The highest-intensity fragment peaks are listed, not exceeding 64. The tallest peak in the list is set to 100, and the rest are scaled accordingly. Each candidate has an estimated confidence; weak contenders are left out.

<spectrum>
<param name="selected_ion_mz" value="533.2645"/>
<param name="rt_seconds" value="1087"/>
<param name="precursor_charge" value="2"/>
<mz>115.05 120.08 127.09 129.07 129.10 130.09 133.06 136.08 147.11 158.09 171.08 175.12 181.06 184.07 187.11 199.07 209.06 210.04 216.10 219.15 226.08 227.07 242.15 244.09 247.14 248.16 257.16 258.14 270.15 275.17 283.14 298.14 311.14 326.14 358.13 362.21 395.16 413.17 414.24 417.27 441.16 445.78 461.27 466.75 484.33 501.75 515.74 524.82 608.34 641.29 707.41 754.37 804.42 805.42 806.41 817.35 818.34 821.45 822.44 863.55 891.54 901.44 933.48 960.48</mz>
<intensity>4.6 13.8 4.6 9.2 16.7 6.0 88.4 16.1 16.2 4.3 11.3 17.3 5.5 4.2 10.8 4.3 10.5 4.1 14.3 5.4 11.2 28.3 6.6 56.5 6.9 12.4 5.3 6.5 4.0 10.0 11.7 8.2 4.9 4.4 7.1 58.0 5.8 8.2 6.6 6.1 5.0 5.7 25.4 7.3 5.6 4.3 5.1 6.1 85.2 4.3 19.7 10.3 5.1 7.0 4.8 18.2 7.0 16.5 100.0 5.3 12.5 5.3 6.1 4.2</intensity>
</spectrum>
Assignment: DQN[Deamidated]VFVSQK [95%]
Molecular formula: C46H72N12O17
Calculated monoisotopic mass: 1064.5138 Da
Precursor mass error: +0.6 ppm
Bond coverage: 7 of 8
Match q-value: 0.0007
Precursor neutral mass: 1064.514 Da
Identified fragments: F immonium at 120.08, y1-H2O at 129.10, y1-NH3 at 130.09, y1 at 147.11, internal VS at 187.11, a2 at 216.10, internal VF-CO at 219.15, b2-H2O at 226.08, b2-NH3 at 227.07, b2 at 244.09, internal VF at 247.14, y2-H2O at 257.16, y2-NH3 at 258.14, y2 at 275.17, y3 at 362.21, b4-NH3 at 441.16, y4 at 461.27, y8-H2O²⁺ at 466.75, y5 at 608.34, y6 at 707.41, y7-H2O at 804.42, y7 at 822.44, y8-NH3 at 933.48

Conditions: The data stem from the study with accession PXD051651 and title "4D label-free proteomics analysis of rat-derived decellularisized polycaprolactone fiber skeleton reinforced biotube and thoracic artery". The sample under study is from Rattus norvegicus. The sample: material: decellularized polycaprolactone fiber reinforced biotube. The protease here was trypsin. Note that the data were acquired on Orbitrap Fusion with HCD fragmentation.